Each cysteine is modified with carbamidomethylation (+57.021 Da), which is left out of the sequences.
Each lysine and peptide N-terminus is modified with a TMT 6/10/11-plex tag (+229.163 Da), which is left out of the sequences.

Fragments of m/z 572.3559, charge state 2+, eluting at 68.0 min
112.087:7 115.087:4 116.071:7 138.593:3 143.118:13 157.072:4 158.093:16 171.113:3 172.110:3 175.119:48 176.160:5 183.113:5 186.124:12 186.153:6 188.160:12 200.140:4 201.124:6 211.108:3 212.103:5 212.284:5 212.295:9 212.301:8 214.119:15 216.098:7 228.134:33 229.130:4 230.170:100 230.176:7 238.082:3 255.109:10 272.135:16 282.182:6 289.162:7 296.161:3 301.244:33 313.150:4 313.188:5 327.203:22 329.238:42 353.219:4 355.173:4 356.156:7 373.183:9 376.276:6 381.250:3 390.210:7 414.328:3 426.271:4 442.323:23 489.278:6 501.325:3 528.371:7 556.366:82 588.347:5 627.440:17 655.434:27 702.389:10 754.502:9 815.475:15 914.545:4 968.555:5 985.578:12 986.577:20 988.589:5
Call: VINVVTNR
Estimated probability: 0.99
Elemental formula: C47[13C]4H91N14[15N]O14
Bond coverage: 7 of 7
Protein: peptidylprolyl isomerase (Dmel\CG3511, Q960Q8)
Protein positions: 372-379
Organism: Drosophila melanogaster
Observed mass: 1142.697 Da
Order not fixed by the main ion series: none
Peak labels: 230.17 (intact tag), 556.37 (b3), 175.12 (y1), 329.24 (b1), 301.24 (a1), 228.13 (int IN), 655.43 (b4), 442.32 (b2), 327.20 (int INV), 627.44 (a4), 158.09 (y1-NH3), 272.14 (y2-NH3), 815.48 (y7), 214.12 (int NV), 186.12 (int NV-CO), 702.39 (y6), 754.50 (b5), 373.18 (y3-NH3), 390.21 (y3), 112.09 (imm R-NH3), 216.10 (int TN), 289.16 (y2), 528.37 (a3), 201.12 (int VT), 489.28 (y4), 183.11 (int VT-H2O), 313.19 (int NVV), 588.35 (y5), 426.27 (int INVV), 200.14 (int IN-CO), 414.33 (a2)

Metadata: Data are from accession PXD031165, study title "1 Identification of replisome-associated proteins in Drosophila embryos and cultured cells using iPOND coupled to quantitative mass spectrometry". The sample originates from Drosophila melanogaster. iPOND (isolation of proteins on nascent DNA) coupled to TMT quantitative proteomics was used to identify replication fork-associated proteins in post-MZT Drosophila embryos and cultured S2 cells. EdU pulse-labelled samples were compared with thymidine chase controls across biological replicates multiplexed in one TMT experiment per system. Experimental condition: material: whole embryos; time: 3-5 h after egg laying (post-MZT); extract: iPOND streptavidin pull-down of EdU-labelled nascent chromatin; multiplexed conditions: EdU pulse and thymidine chase replicates. The digest was prepared with trypsin. The data were collected using HCD fragmentation.